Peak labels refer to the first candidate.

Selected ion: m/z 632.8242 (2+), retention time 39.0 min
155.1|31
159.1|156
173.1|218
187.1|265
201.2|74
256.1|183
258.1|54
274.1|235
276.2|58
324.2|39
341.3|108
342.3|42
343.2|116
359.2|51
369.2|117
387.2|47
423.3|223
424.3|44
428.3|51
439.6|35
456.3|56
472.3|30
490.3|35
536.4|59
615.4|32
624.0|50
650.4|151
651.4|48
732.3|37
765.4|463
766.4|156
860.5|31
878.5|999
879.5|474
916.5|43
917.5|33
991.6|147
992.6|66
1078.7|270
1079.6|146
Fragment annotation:
y2: 276.2
y3: 423.3
y4: 536.4
y5: 650.4
y6: 765.4
y7: 878.5
y8: 991.6
y9: 1078.7
b2: 187.1
b3: 274.1
b4: 387.2
b6: 615.4
y2-H2O: 258.1
y7-H2O: 860.5
b3-H2O: 256.1
b4-H2O: 369.2
a2: 159.1
a4: 359.2
a5: 472.3
precursor-H2O++: 624.0
y3 M+1: 424.3
y5 M+1: 651.4
y6 M+1: 766.4
y7 M+1: 879.5
y8 M+1: 992.6
y9 M+1: 1079.6
Match: GESILDNIFEK
Posterior probability: 99%
PTMs: none
Formula: C56H89N13O20
Matched intensity: 83%
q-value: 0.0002
Measured neutral mass: 1263.634 Da

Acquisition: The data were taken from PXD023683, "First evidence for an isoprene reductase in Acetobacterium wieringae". Conditions of this sample: organism: enrichment culture (Acetobacterium wieringae and Comamonas sp.); material: cells; medium: H2/bicarbonate minimal medium; treatment: no isoprene; time: 10 days. Protease: trypsin. Instrument: Orbitrap Fusion Lumos; fragmentation: HCD. Fragment m/z values are accurate only to about 0.5.